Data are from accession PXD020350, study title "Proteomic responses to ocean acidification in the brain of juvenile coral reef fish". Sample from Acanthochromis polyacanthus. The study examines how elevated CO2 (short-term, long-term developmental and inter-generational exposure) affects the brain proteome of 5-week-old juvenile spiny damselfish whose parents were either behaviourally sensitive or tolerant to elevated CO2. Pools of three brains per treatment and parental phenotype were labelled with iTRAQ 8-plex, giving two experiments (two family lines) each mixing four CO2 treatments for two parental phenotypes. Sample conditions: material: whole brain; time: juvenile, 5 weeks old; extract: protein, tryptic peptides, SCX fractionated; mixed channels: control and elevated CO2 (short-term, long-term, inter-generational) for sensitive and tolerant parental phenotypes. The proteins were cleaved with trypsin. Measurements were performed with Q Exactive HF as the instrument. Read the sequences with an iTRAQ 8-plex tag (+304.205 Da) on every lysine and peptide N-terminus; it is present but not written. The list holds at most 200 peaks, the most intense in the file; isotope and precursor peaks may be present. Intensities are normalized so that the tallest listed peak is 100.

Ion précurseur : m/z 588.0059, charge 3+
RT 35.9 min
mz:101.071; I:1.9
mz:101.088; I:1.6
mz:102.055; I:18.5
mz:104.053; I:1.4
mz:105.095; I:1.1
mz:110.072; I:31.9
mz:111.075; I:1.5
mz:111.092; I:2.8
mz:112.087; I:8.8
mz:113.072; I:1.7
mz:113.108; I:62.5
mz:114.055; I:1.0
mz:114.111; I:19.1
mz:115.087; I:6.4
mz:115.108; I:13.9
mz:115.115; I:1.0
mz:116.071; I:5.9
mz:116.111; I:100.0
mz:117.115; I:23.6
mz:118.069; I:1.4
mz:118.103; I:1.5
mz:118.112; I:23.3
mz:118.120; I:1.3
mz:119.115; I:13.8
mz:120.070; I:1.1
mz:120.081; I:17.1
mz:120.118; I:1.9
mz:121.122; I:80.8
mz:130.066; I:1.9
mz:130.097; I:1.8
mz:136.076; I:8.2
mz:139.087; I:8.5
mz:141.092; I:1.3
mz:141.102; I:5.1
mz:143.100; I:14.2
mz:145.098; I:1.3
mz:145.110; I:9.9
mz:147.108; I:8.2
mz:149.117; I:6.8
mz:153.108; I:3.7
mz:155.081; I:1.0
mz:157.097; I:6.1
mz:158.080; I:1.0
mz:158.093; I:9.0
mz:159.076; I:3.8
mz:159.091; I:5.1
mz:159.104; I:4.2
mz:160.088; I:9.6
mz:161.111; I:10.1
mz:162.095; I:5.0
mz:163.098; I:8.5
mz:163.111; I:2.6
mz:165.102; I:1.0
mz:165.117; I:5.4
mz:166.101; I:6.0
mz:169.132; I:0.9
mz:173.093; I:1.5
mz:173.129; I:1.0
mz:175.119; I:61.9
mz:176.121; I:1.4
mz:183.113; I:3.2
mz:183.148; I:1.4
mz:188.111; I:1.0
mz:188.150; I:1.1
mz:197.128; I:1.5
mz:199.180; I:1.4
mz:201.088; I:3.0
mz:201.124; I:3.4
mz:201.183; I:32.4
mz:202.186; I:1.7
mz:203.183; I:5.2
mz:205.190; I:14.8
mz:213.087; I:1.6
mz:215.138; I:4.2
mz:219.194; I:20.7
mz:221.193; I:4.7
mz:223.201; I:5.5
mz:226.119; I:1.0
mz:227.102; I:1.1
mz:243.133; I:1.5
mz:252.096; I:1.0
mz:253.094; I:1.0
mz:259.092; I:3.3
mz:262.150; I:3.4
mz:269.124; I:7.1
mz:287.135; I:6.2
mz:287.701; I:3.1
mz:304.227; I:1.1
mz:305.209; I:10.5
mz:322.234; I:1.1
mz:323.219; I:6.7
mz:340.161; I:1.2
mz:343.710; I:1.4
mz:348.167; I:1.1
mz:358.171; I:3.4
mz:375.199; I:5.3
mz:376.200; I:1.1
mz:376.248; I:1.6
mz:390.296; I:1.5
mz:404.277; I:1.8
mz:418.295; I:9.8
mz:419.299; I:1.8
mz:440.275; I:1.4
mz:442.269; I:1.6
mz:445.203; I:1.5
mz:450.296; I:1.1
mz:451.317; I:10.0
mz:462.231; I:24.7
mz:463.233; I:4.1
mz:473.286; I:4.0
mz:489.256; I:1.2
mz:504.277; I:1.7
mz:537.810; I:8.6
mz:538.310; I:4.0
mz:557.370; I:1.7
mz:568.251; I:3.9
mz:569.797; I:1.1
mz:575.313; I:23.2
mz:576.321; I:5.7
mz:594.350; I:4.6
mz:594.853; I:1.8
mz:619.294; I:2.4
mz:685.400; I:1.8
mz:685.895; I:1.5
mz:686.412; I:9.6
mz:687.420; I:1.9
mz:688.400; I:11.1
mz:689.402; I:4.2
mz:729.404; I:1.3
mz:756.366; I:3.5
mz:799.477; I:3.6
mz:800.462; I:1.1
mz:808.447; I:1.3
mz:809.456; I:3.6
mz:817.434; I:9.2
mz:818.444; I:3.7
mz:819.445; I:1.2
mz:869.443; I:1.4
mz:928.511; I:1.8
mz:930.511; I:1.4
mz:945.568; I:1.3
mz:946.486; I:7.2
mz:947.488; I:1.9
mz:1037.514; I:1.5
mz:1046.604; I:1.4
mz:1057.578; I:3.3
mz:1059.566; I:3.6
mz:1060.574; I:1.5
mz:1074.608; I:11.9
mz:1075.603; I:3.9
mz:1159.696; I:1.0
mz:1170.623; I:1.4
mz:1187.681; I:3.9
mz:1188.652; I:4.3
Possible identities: {"IRELEEILSAER": "99%"}
Modifications: only the fixed ones | Precursor error: +1.1 ppm | Intensity explained: 60% | Backbone bonds with an ion: 10 of 11 | Taxon: Acanthochromis polyacanthus | Precursor neutral mass: 1760.996 Da | Order not fixed by the main ion series: A10-E11
Annotation: 102.055 -> imm(E), 112.087 -> imm(R-NH3), 113.108 -> tag reporter, 114.111 -> tag reporter, 115.108 -> tag reporter, 115.115 -> tag reporter, 116.111 -> tag reporter, 117.115 -> tag reporter, 118.103 -> tag reporter, 118.112 -> tag reporter, 118.120 -> tag reporter, 119.115 -> tag reporter, 120.118 -> tag reporter, 121.122 -> tag reporter, 158.093 -> y1-NH3, 175.119 -> y1, 176.121 -> y1 isotope, 287.135 -> y2-NH3, 287.701 -> b2 2+, 343.710 -> b3-NH3 2+, 358.171 -> y3-NH3, 375.199 -> y3, 376.200 -> y3 isotope, 390.296 -> a1, 418.295 -> b1, 419.299 -> b1 isotope, 445.203 -> y4-NH3, 462.231 -> y4, 463.233 -> y4 isotope, 473.286 -> b5 2+, 537.810 -> b6 2+, 538.310 -> b6 2+ isotope, 557.370 -> b2-NH3, 575.313 -> y5, 576.321 -> y5 isotope, 594.350 -> b7 2+, 594.853 -> b7 2+ isotope, 685.400 -> b9-H2O 2+, 686.412 -> b3-NH3, 687.420 -> b3-NH3 isotope, 688.400 -> y6, 689.402 -> y6 isotope, 817.434 -> y7, 818.444 -> y7 isotope, 819.445 -> y7 2nd isotope, 945.568 -> b5, 946.486 -> y8, 947.488 -> y8 isotope, 1057.578 -> b6-NH3, 1059.566 -> y9, 1060.574 -> y9 isotope, 1074.608 -> b6, 1075.603 -> b6 isotope, 1159.696 -> a7, 1187.681 -> b7